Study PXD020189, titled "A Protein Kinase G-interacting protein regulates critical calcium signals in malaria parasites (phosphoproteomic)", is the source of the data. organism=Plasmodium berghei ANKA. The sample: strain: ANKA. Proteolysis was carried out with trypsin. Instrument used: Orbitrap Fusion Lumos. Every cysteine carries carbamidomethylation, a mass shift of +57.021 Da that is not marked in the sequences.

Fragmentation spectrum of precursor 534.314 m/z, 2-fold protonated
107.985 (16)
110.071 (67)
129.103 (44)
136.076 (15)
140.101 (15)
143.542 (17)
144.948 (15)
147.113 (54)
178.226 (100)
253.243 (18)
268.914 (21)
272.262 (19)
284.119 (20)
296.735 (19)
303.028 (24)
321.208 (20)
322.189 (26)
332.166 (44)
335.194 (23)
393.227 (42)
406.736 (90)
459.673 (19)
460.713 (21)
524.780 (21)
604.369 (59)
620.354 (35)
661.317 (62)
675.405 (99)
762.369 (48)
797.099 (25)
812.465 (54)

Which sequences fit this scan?
1) AAIHAGVISTK | 0.99

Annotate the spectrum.
- y1, 147.113
- y3, 335.194
- y6, 604.369
- y7, 675.405
- y8, 812.465
- y8^2, 406.736
- b4, 393.227
- b7, 620.354
- y1-H2O, 129.103
- int. AIH, 322.189
- Imm-H, 110.071

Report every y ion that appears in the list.
y1, y3, y6, y7 and y8.

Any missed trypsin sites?
Zero missed sites.

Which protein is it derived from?
LCCL domain-containing protein (PBANKA_1035200, A0A509ANB6), residues 1252 to 1262.